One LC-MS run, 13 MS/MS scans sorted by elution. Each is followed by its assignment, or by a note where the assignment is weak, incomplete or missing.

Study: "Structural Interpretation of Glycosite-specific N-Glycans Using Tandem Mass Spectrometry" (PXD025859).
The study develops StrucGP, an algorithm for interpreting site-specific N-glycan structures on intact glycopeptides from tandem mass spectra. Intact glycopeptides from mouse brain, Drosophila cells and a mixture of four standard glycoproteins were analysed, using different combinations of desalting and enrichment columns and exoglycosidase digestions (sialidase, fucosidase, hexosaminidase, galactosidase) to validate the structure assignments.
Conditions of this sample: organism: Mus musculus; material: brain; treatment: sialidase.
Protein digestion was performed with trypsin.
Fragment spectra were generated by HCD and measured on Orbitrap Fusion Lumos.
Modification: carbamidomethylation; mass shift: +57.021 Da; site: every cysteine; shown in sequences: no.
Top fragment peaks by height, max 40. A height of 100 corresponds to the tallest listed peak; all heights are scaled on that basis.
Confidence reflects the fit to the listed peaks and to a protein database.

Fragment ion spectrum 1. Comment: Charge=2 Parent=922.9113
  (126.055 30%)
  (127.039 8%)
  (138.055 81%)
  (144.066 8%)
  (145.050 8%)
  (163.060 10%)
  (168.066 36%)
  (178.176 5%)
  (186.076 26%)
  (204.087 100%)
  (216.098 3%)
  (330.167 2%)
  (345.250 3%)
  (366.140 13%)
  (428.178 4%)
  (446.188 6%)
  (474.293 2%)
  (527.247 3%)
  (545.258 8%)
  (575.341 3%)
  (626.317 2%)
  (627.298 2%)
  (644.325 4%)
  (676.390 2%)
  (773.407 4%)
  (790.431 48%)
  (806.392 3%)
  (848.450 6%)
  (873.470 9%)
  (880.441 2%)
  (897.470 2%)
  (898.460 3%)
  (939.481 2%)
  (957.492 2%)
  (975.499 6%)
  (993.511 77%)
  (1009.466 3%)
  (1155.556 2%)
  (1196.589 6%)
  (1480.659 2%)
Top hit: NTTEVVK, glycosylated (about 1054 Da of glycan, composition uncertain)
Probability correct: 90%
Neutral mass: 1843.808 Da
Interpreted peaks: {"HexNAc fragment oxonium": 138.055, "HexNAc fragment oxonium": 144.066, "HexNAc-2H2O oxonium": 168.066, "HexNAc-H2O oxonium": 186.076, "HexNAc oxonium": 204.087, "b2": 216.098, "int(TEV)": 330.167, "y3": 345.250, "HexHexNAc oxonium": 366.140, "b4-H2O": 428.178, "b4": 446.188, "y4": 474.293, "b5-H2O": 527.247, "b5": 545.258, "y5": 575.341, "b6-H2O": 626.317, "b6-NH3": 627.298, "b6": 644.325, "y6": 676.390, "Y0": 790.431, "Y1": 993.511, "Y2": 1196.589}

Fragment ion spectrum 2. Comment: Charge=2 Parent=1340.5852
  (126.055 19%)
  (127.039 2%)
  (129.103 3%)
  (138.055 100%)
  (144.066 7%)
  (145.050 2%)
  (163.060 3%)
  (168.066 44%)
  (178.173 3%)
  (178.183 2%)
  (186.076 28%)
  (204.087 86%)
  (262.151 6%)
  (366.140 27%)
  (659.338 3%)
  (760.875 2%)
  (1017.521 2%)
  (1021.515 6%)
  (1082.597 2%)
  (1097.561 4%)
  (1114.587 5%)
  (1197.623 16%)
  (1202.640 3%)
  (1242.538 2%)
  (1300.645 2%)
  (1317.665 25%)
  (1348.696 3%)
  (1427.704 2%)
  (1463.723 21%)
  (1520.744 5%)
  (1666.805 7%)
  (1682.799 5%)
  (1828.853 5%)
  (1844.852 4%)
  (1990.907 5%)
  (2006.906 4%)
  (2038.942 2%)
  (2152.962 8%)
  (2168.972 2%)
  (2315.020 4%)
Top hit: unknown
Neutral mass: 2679.156 Da

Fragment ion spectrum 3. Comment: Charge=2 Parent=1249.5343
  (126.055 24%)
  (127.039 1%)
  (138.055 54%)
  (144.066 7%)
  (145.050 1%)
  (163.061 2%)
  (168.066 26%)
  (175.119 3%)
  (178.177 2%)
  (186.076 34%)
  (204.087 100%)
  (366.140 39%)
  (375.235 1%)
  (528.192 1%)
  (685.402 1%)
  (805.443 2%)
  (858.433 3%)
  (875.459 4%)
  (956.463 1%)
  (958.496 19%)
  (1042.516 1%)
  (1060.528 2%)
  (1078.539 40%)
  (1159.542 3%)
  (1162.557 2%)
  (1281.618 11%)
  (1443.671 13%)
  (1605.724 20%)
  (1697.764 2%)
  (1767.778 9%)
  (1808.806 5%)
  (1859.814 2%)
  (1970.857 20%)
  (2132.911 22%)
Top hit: GTDNITVR carrying about 1623 Da of N-glycan of unsettled composition
Probability correct: 90%
Neutral mass: 2497.054 Da
Interpreted peaks: {"HexNAc fragment oxonium": 138.055, "HexNAc fragment oxonium": 144.066, "HexNAc-2H2O oxonium": 168.066, "y1": 175.119, "HexNAc-H2O oxonium": 186.076, "HexNAc oxonium": 204.087, "HexHexNAc oxonium": 366.140, "y3": 375.235, "Hex2HexNAc oxonium": 528.192, "Y0": 875.459, "Y1": 1078.539, "Y2": 1281.618, "Y3": 1443.671, "Y4": 1605.724, "Y5": 1767.778}

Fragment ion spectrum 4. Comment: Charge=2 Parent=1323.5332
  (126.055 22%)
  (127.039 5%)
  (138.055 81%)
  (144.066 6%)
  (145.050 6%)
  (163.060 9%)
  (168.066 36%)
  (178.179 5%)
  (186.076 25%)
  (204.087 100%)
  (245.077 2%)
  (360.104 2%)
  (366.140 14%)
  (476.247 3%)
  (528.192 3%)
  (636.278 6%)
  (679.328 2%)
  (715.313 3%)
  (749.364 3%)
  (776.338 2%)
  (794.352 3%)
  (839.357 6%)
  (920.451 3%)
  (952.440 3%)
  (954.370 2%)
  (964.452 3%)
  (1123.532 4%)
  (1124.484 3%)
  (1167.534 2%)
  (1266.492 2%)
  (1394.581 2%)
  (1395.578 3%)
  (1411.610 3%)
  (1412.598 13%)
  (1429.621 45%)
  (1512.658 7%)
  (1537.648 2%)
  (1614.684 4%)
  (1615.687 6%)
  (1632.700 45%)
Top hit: FGTCSQLCN(HexNAc2Hex5)NTK
Probability correct: 90%
Neutral mass: 2645.052 Da
Interpreted peaks: {"HexNAc fragment oxonium": 138.055, "HexNAc fragment oxonium": 144.066, "HexNAc-2H2O oxonium": 168.066, "HexNAc-H2O oxonium": 186.076, "HexNAc oxonium": 204.087, "HexHexNAc oxonium": 366.140, "y4": 476.247, "Hex2HexNAc oxonium": 528.192, "y5": 636.278, "Y0++": 715.313, "y6": 749.364, "b7-H2O": 776.338, "b7": 794.352, "y8": 964.452, "y9": 1124.484, "b11-NH3": 1266.492, "Y0": 1429.621, "Y1": 1632.700}

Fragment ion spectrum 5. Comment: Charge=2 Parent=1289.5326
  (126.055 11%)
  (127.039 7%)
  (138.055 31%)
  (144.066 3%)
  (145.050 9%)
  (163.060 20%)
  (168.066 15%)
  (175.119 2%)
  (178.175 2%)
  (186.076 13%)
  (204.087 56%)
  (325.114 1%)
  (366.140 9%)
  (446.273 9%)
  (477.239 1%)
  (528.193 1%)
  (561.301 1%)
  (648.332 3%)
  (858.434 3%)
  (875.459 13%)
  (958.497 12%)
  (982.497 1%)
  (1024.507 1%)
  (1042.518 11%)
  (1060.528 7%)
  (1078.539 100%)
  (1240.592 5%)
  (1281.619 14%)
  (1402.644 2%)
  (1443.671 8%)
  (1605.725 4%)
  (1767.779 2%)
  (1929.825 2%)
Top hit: NLSDSLAR, glycosylated (about 1703 Da of glycan, composition uncertain)
Probability correct: 90%
Neutral mass: 2577.051 Da
Interpreted peaks: {"HexNAc fragment oxonium": 138.055, "HexNAc fragment oxonium": 144.066, "HexNAc-2H2O oxonium": 168.066, "y1": 175.119, "HexNAc-H2O oxonium": 186.076, "HexNAc oxonium": 204.087, "HexHexNAc oxonium": 366.140, "y4": 446.273, "Hex2HexNAc oxonium": 528.193, "y5": 561.301, "y6": 648.332, "Y0": 875.459, "Y1": 1078.539, "Y2": 1281.619, "Y3": 1443.671, "Y4": 1605.725, "Y5": 1767.779}

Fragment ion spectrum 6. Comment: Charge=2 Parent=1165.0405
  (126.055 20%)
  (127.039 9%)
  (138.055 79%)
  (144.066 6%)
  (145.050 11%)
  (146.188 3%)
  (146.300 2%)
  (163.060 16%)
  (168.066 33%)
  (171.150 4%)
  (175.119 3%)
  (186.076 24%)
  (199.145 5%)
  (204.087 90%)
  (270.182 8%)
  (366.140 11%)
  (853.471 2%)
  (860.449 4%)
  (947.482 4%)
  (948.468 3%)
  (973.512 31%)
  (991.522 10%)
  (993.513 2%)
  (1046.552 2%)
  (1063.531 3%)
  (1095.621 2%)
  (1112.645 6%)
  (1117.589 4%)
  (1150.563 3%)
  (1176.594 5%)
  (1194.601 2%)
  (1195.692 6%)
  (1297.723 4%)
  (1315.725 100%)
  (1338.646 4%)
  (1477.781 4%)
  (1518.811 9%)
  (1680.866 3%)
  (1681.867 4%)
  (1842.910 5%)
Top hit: VVAVSPAN(HexNAc2Hex5)ISR
Probability correct: 90%
Neutral mass: 2328.066 Da
Interpreted peaks: {"HexNAc fragment oxonium": 138.055, "HexNAc fragment oxonium": 144.066, "HexNAc-2H2O oxonium": 168.066, "a2": 171.150, "y1": 175.119, "HexNAc-H2O oxonium": 186.076, "b2": 199.145, "HexNAc oxonium": 204.087, "b3": 270.182, "HexHexNAc oxonium": 366.140, "Y0": 1112.645, "Y1": 1315.725, "Y2": 1518.811, "Y3": 1680.866, "Y3 isotope": 1681.867, "Y4": 1842.910}

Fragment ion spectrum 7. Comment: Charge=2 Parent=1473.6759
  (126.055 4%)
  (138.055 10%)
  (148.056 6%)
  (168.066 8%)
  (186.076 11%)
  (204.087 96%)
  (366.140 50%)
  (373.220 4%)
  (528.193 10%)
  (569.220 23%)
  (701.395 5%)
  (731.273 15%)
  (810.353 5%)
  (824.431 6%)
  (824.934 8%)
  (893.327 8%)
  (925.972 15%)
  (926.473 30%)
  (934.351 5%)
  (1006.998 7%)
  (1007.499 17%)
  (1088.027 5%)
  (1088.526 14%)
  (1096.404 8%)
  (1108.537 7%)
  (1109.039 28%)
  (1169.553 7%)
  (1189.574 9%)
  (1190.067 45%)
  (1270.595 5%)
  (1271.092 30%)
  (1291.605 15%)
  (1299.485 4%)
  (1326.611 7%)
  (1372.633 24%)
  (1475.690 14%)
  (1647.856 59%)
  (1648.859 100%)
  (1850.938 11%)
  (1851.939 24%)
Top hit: no confident match
Neutral mass: 2945.337 Da

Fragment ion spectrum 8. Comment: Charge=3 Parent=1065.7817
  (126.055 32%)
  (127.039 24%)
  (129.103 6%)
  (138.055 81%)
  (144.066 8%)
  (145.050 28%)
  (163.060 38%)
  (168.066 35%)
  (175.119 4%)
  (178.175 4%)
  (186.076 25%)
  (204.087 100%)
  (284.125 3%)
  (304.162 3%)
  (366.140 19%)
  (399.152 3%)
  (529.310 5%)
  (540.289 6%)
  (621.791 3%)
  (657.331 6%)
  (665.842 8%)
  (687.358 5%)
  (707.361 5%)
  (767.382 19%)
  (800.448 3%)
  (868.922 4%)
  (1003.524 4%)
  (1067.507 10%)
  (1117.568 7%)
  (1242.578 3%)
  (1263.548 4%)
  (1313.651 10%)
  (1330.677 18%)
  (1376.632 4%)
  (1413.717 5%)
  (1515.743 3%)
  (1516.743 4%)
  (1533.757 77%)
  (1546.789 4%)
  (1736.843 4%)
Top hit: VN(HexNAc2Hex9)STELFHVER
Probability correct: 90%
Neutral mass: 3194.323 Da
Interpreted peaks: {"HexNAc fragment oxonium": 138.055, "HexNAc fragment oxonium": 144.066, "HexNAc-2H2O oxonium": 168.066, "y1": 175.119, "HexNAc-H2O oxonium": 186.076, "HexNAc oxonium": 204.087, "b3-NH3": 284.125, "y2": 304.162, "HexHexNAc oxonium": 366.140, "y4": 540.289, "Y0++": 665.842, "y5": 687.358, "Y1++": 767.382, "y6": 800.448, "Y2++": 868.922, "y9": 1117.568, "Y0": 1330.677, "Y1": 1533.757, "Y2": 1736.843}

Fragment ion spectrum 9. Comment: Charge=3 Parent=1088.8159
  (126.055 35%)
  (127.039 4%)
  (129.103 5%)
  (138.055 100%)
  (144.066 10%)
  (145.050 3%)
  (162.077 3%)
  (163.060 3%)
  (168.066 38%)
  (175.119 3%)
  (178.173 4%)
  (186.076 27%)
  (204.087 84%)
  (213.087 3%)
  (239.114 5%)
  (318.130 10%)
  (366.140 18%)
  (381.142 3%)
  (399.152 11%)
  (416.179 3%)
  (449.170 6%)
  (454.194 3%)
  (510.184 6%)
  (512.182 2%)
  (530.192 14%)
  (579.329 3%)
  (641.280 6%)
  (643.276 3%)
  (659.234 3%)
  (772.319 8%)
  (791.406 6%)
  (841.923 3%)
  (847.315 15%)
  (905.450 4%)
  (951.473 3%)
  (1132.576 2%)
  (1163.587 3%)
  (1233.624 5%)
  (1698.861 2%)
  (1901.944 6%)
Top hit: THN(HexNAc3Hex5Fuc1)LTNLNPDLQYR
Probability correct: 90%
Neutral mass: 3263.426 Da
Interpreted peaks: {"HexNAc fragment oxonium": 138.055, "HexNAc fragment oxonium": 144.066, "HexNAc-2H2O oxonium": 168.066, "y1": 175.119, "HexNAc-H2O oxonium": 186.076, "HexNAc oxonium": 204.087, "int(PD)": 213.087, "b2": 239.114, "HexHexNAc oxonium": 366.140, "y4": 579.329, "y6": 791.406, "y7": 905.450, "Y1++": 951.473, "y9": 1132.576, "b11": 1233.624, "Y0": 1698.861, "Y1": 1901.944}

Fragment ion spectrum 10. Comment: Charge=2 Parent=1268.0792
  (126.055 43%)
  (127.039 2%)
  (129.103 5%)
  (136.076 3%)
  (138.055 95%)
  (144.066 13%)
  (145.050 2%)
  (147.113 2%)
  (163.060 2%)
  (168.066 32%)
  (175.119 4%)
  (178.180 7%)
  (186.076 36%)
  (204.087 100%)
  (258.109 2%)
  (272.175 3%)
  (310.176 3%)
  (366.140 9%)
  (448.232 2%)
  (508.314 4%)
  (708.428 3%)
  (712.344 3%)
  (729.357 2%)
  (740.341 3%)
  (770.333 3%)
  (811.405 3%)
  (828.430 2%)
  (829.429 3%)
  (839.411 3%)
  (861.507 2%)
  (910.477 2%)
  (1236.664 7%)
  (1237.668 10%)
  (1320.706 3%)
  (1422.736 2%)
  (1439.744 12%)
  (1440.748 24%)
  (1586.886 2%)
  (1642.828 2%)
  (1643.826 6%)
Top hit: WIN(HexNAc4Hex3)DTVVVYK
Probability correct: 90%
Neutral mass: 2534.144 Da
Interpreted peaks: {"y1-H2O": 129.103, "imm Y": 136.076, "HexNAc fragment oxonium": 138.055, "HexNAc fragment oxonium": 144.066, "y1": 147.113, "HexNAc-2H2O oxonium": 168.066, "HexNAc-H2O oxonium": 186.076, "HexNAc oxonium": 204.087, "a2": 272.175, "y2": 310.176, "HexHexNAc oxonium": 366.140, "y4": 508.314, "y6": 708.428, "b6": 729.357, "b7-NH3": 811.405, "b7": 828.430, "b8-NH3": 910.477, "Y0": 1236.664, "Y0 isotope": 1237.668, "Y1": 1439.744, "Y2": 1642.828}

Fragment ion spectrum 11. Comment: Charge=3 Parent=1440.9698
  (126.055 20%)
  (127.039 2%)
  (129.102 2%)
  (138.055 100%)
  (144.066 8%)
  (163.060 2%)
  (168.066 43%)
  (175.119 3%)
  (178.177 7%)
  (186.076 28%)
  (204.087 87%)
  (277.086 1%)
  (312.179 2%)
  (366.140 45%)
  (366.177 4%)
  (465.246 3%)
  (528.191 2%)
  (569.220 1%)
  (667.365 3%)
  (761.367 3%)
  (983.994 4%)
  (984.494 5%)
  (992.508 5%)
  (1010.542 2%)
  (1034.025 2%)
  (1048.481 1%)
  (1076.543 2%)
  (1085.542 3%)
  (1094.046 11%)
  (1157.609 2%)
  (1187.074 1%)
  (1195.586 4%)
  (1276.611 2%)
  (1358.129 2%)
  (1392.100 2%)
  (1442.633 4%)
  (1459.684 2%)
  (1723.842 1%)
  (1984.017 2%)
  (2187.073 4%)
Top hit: VEHVTFNFTLENQIHR, glycosylated (about 2337 Da of glycan, composition uncertain)
Probability correct: 90%
Neutral mass: 4319.888 Da
Interpreted peaks: {"HexNAc fragment oxonium": 138.055, "HexNAc fragment oxonium": 144.066, "HexNAc-2H2O oxonium": 168.066, "y1": 175.119, "HexNAc-H2O oxonium": 186.076, "HexNAc oxonium": 204.087, "y2": 312.179, "HexHexNAc oxonium": 366.140, "b3": 366.177, "b4": 465.246, "Hex2HexNAc oxonium": 528.191, "y5": 667.365, "y8": 1010.542, "Y1++": 1094.046, "y9": 1157.609, "Y2++": 1195.586, "Y3++": 1276.611, "Y0": 1984.017, "Y1": 2187.073}

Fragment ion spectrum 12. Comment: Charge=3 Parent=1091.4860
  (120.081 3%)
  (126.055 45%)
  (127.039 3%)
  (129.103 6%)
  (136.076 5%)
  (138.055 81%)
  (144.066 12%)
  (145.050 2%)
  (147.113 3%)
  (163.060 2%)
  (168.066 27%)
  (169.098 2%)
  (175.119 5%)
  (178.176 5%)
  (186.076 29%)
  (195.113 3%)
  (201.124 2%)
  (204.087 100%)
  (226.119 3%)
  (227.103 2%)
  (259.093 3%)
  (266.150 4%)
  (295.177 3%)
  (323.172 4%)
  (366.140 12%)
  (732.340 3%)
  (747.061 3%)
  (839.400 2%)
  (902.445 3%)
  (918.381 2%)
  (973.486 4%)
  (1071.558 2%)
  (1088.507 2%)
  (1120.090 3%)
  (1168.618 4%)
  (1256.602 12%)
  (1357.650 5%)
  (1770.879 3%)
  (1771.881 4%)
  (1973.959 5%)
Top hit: ISN(HexNAc5Hex3)VTPADAGIYYCVK
Probability correct: 90%
Neutral mass: 3271.436 Da
Interpreted peaks: {"y1-H2O": 129.103, "imm Y": 136.076, "HexNAc fragment oxonium": 138.055, "HexNAc fragment oxonium": 144.066, "y1": 147.113, "HexNAc-2H2O oxonium": 168.066, "int(PA)": 169.098, "HexNAc-H2O oxonium": 186.076, "b2": 201.124, "HexNAc oxonium": 204.087, "HexHexNAc oxonium": 366.140, "y5": 732.340, "y7": 902.445, "y8": 973.486, "y9": 1088.507, "y11": 1256.602, "y12": 1357.650, "Y0": 1770.879, "Y0 isotope": 1771.881, "Y1": 1973.959}

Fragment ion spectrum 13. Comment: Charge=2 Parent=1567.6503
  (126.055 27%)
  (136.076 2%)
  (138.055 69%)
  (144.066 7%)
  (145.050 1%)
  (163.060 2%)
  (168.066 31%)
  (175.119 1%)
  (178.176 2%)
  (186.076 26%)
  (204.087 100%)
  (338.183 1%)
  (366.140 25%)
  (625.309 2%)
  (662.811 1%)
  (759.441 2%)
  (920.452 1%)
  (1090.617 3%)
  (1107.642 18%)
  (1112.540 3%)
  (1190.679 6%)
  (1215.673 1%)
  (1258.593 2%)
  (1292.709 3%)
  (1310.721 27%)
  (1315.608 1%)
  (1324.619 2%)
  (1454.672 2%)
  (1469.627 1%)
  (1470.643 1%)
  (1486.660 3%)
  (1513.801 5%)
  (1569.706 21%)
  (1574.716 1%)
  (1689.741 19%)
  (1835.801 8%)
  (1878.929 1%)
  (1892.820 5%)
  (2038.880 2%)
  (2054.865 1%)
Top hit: DSYPDGN(HexNAc5Hex3Fuc1)ITWYR
Probability correct: 90%
Neutral mass: 3133.286 Da
Interpreted peaks: {"imm Y": 136.076, "HexNAc fragment oxonium": 138.055, "HexNAc fragment oxonium": 144.066, "HexNAc-2H2O oxonium": 168.066, "y1": 175.119, "HexNAc-H2O oxonium": 186.076, "HexNAc oxonium": 204.087, "y2": 338.183, "HexHexNAc oxonium": 366.140, "y4": 625.309, "Y0": 1486.660, "Y1": 1689.741, "Y1+Fuc": 1835.801, "Y2": 1892.820, "Y2+Fuc": 2038.880, "Y3": 2054.865}